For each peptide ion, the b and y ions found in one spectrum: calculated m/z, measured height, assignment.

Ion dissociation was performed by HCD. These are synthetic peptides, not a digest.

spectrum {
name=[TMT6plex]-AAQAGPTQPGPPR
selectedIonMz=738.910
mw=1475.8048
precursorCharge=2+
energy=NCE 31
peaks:
- pic 175.119 / 70 <y1+>
- pic 272.172 / 40 <y2+>
- pic 301.207 / 850 <b1+>
- pic 369.224 / 160 <y3+>
- pic 372.244 / 680 <b2+>
- pic 426.246 / 50 <y4+>
- pic 500.303 / 920 <b3+>
- pic 523.299 / 750 <y5+>
- pic 571.340 / 710 <b4+>
- pic 628.362 / 500 <b5+>
- pic 651.357 / 110 <y6+>
- pic 725.414 / 20 <b6+>
- pic 752.405 / 40 <y7+>
- pic 826.462 / 220 <b7+>
- pic 849.458 / 370 <y8+>
- pic 906.479 / 880 <y9+>
- pic 954.521 / 1000 <b8+>
- pic 977.516 / 730 <y10+>
- pic 1105.575 / 480 <y11+>
- pic 1108.595 / 360 <b10+>
- pic 1176.612 / 780 <y12+>
}

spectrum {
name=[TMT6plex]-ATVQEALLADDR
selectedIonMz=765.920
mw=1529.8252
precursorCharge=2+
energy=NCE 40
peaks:
- pic 175.119 / 590 <y1+>
- pic 290.146 / 1000 <y2+>
- pic 301.207 / 280 <b1+>
- pic 402.255 / 230 <b2+>
- pic 405.173 / 50 <y3+>
- pic 476.210 / 60 <y4+>
- pic 501.323 / 210 <b3+>
- pic 589.294 / 50 <y5+>
- pic 629.382 / 190 <b4+>
- pic 702.378 / 40 <y6+>
- pic 758.425 / 310 <b5+>
- pic 773.415 / 140 <y7+>
- pic 829.462 / 300 <b6+>
- pic 902.458 / 80 <y8+>
- pic 942.546 / 170 <b7+>
- pic 1030.516 / 80 <y9+>
- pic 1055.630 / 40 <b8+>
- pic 1129.585 / 50 <y10+>
- pic 1230.632 / 70 <y11+>
}

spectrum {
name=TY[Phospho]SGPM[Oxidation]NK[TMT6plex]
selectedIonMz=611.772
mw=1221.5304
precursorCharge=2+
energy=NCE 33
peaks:
- pic 345.085 / 1000 <b2+>
- pic 367.707 / 790 <y4++>
- pic 376.276 / 480 <y1+>
- pic 396.218 / 330 <y5++>
- pic 432.117 / 350 <b3+>
- pic 439.734 / 610 <y6++>
- pic 489.138 / 200 <b4+>
- pic 490.319 / 350 <y2+>
- pic 734.407 / 260 <y4+>
- pic 791.428 / 400 <y5+>
- pic 878.460 / 490 <y6+>
}

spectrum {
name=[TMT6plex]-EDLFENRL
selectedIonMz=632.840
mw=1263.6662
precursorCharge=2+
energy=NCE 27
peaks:
- pic 402.246 / 1000 <y3+>
- pic 474.240 / 1000 <b2+>
- pic 567.293 / 500 <b7++>
- pic 863.435 / 500 <b5+>
}

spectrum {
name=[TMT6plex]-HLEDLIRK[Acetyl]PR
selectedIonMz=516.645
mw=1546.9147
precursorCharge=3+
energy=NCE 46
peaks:
- pic 175.119 / 540 <y1+>
- pic 184.118 / 170 <b1++>
- pic 272.172 / 230 <y2+>
- pic 305.182 / 150 <b3++>
- pic 362.695 / 350 <b4++>
- pic 367.229 / 1000 <b1+>
- pic 412.777 / 410 <y6++>
- pic 442.277 / 260 <y3+>
- pic 470.290 / 150 <y7++>
- pic 480.313 / 280 <b2+>
- pic 591.354 / 130 <y9++>
- pic 609.356 / 170 <b3+>
- pic 724.383 / 610 <b4+>
- pic 837.467 / 70 <b5+>
}

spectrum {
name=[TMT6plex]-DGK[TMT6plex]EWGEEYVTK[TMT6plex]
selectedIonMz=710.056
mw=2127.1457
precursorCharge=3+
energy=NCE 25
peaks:
- pic 345.197 / 300 <b1+>
- pic 376.276 / 190 <y1+>
- pic 444.763 / 550 <b4++>
- pic 477.323 / 710 <y2+>
- pic 537.803 / 370 <b5++>
- pic 566.314 / 160 <b6++>
- pic 576.392 / 390 <y3+>
- pic 630.835 / 620 <b7++>
- pic 695.356 / 1000 <b8++>
- pic 739.455 / 420 <y4+>
- pic 776.888 / 720 <b9++>
- pic 826.422 / 710 <b10++>
- pic 868.498 / 360 <y5+>
- pic 876.946 / 150 <b11++>
- pic 892.485 / 670 <y11++>
- pic 997.540 / 130 <y6+>
- pic 1054.562 / 230 <y7+>
- pic 1240.641 / 200 <y8+>
}

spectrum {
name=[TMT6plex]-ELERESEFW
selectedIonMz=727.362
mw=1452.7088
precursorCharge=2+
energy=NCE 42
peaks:
- pic 205.097 / 540 <y1+>
- pic 352.166 / 240 <y2+>
- pic 359.213 / 900 <b1+>
- pic 379.224 / 240 <b4++>
- pic 443.745 / 80 <b5++>
- pic 472.297 / 800 <b2+>
- pic 487.261 / 110 <b6++>
- pic 551.783 / 370 <b7++>
- pic 601.339 / 1000 <b3+>
- pic 625.317 / 130 <b8++>
- pic 853.384 / 290 <y6+>
- pic 886.483 / 30 <b5+>
- pic 973.515 / 40 <b6+>
- pic 982.427 / 80 <y7+>
- pic 1095.510 / 390 <y8+>
- pic 1102.558 / 100 <b7+>
}

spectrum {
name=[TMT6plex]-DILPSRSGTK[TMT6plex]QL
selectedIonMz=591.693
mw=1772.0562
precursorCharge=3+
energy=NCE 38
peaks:
- pic 132.102 / 36 <y1+>
- pic 260.160 / 36 <y2+>
- pic 345.197 / 563 <b1+>
- pic 456.279 / 255 <b6++>
- pic 458.281 / 491 <b2+>
- pic 499.795 / 36 <b7++>
- pic 509.814 / 36 <y7++>
- pic 571.365 / 1000 <b3+>
- pic 601.856 / 345 <y9++>
- pic 617.418 / 146 <y3+>
- pic 658.398 / 291 <y10++>
- pic 714.940 / 691 <y11++>
- pic 718.466 / 55 <y4+>
- pic 755.450 / 109 <b5+>
- pic 775.488 / 146 <y5+>
- pic 862.520 / 218 <y6+>
- pic 1202.705 / 36 <y9+>
}

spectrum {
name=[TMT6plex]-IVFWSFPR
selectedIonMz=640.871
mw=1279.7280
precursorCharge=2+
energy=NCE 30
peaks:
- pic 175.119 / 310 <y1+>
- pic 272.172 / 350 <y2+>
- pic 343.254 / 900 <b1+>
- pic 419.240 / 140 <y3+>
- pic 442.323 / 450 <b2+>
- pic 506.272 / 130 <y4+>
- pic 589.391 / 370 <b3+>
- pic 692.352 / 160 <y5+>
- pic 775.470 / 260 <b4+>
- pic 839.420 / 430 <y6+>
- pic 862.502 / 540 <b5+>
- pic 938.488 / 1000 <y7+>
- pic 1009.571 / 500 <b6+>
}

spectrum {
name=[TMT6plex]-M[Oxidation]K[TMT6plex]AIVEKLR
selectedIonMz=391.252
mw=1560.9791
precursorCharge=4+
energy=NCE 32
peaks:
- pic 175.119 / 340 <y1+>
- pic 208.653 / 70 <y3++>
- pic 273.174 / 30 <y4++>
- pic 288.203 / 440 <y2+>
- pic 322.708 / 130 <y5++>
- pic 367.735 / 920 <b2++>
- pic 403.254 / 970 <b3++>
- pic 416.298 / 700 <y3+>
- pic 459.796 / 960 <b4++>
- pic 509.330 / 290 <b5++>
- pic 545.341 / 1000 <y4+>
- pic 573.852 / 80 <b6++>
- pic 644.409 / 460 <y5+>
- pic 757.493 / 70 <y6+>
}

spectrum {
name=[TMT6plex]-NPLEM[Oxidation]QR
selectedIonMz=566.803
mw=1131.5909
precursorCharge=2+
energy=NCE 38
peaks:
- pic 175.119 / 413 <y1+>
- pic 303.178 / 100 <y2+>
- pic 344.213 / 1000 <b1+>
- pic 441.266 / 88 <b2+>
- pic 450.213 / 62 <y3+>
- pic 554.350 / 288 <b3+>
- pic 579.255 / 12 <y4+>
- pic 683.393 / 550 <b4+>
- pic 789.392 / 150 <y6+>
- pic 830.428 / 38 <b5+>
- pic 958.487 / 25 <b6+>
}

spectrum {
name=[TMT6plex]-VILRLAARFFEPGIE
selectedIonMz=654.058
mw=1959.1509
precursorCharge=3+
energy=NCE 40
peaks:
- pic 148.060 / 1000 <y1+>
- pic 261.145 / 447 <y2+>
- pic 318.166 / 53 <y3+>
- pic 329.239 / 658 <b1+>
- pic 356.258 / 737 <b4++>
- pic 412.800 / 53 <b5++>
- pic 415.219 / 816 <y4+>
- pic 442.323 / 632 <b2+>
- pic 448.318 / 79 <b6++>
- pic 483.837 / 158 <b7++>
- pic 555.407 / 342 <b3+>
- pic 561.887 / 184 <b8++>
- pic 635.421 / 79 <b9++>
- pic 708.956 / 158 <b10++>
- pic 773.477 / 790 <b11++>
- pic 816.467 / 237 <y14++>
- pic 822.003 / 210 <b12++>
- pic 850.514 / 974 <b13++>
- pic 1136.573 / 132 <y10+>
- pic 1249.658 / 158 <y11+>
}